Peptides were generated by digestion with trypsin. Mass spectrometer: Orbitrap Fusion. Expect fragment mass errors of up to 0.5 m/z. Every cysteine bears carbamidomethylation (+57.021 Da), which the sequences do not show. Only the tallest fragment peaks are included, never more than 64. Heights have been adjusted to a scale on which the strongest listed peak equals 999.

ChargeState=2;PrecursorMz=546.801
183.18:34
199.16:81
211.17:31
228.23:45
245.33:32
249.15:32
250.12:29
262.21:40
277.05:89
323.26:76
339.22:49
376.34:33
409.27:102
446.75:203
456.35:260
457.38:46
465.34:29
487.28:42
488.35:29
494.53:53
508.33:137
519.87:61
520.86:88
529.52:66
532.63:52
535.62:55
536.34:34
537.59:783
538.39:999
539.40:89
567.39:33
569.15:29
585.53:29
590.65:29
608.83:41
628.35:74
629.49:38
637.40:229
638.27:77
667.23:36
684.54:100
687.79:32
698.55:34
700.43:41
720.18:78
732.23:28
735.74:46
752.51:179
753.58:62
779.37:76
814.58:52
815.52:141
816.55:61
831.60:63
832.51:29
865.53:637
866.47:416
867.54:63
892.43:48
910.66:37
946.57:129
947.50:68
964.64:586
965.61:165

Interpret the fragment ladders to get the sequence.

Neutral precursor mass: 1091.587 Da, from m/z 546.801 at charge 2+.

Series: y; read from: C-terminus; start: water plus a proton (19.018):
y2 262.21: +243.19 = a mass that would fit D + K/Q, or E + N, or G + W, or R + S
y3 409.27: +147.06 = F
y4 508.33: +99.06 = V
y5 637.40: +129.07 = E
y6 752.51: +115.11 = D
y7 865.53: +113.02 = L/I
y8 964.64: +99.11 = V
From the end of the y ladder to the whole peptide (MH+): 127.95 = K/Q

Reading the b ions from the N-terminus, with a proton (1.007) as the start:
b2 228.23: +227.22 = a mass that would fit A + R, or K/Q + V, or L/I + N
b4 456.35: +228.12 = a mass that would fit D + L/I, or E + V, or M + P, or N + N
b5 585.53: +129.18 = E
b6 684.54: +99.01 = V
b7 831.60: +147.06 = F
b8 946.57: +114.97 = D
Subtracting water and the last b ion from MH+: 128.01 = K/Q

This spectrum was matched to KVIDEVFDK, which has a computed mass of 1091.586 Da. These steps cannot tell L from I or K from Q.

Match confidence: high, 99%
Fragment annotation: 262.21 -> y2; 409.27 -> y3; 508.33 -> y4; 637.40 -> y5; 752.51 -> y6; 865.53 -> y7; 964.64 -> y8; 228.23 -> b2; 456.35 -> b4; 585.53 -> b5; 684.54 -> b6; 831.60 -> b7; 946.57 -> b8; 211.17 -> b2-17; 323.26 -> b3-18; 567.39 -> b5-18; 814.58 -> b7-17; 537.59 -> prec-18^2+; 457.38 -> b4 isotope; 638.27 -> y5 isotope; 753.58 -> y6 isotope; 832.51 -> b7 isotope; 866.47 -> y7 isotope; 965.61 -> y8 isotope